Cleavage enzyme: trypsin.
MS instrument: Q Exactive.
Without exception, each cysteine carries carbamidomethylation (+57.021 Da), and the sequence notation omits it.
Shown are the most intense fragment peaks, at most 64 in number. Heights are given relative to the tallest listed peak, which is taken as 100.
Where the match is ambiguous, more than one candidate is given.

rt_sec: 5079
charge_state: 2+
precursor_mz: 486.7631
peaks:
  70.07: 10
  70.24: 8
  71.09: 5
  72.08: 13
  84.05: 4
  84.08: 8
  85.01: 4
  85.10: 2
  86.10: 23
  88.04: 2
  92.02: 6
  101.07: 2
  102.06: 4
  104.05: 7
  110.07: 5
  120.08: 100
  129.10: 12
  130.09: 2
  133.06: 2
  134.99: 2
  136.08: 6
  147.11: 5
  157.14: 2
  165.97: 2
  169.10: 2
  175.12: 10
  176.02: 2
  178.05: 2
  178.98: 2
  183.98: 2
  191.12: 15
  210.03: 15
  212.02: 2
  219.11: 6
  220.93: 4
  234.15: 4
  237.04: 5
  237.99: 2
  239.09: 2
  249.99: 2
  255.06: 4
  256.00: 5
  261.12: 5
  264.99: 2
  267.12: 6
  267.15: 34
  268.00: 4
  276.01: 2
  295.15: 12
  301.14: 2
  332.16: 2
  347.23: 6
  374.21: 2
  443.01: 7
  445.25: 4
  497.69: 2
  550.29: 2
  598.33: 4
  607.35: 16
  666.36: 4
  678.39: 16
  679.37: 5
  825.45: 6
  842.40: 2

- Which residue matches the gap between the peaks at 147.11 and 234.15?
  The spacing comes out at 87.04. That corresponds to serine (S), residue mass 87.03.

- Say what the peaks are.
  147.11 is y1, 234.15 is y2, 347.23 is y3, 607.35 is y5, 678.39 is y6, 825.45 is y7, 295.15 is b2, 129.10 is y1-H2O, 130.09 is y1-NH3, 267.15 is a2, 169.10 is int(AP), 191.12 is int(FA-CO), 219.11 is int(FA), 261.12 is int(PY), 332.16 is int(APY), 374.21 is int(PYL), 445.25 is int(APYL), 70.07 is imm P, 84.08 is imm K-NH3, 86.10 is imm L/I, 120.08 is imm F, 136.08 is imm Y

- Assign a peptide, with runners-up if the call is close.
  1. FFAPYLSK - 99%

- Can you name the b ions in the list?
  b2.

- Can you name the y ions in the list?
  y1, y2, y3, y5, y6 and y7.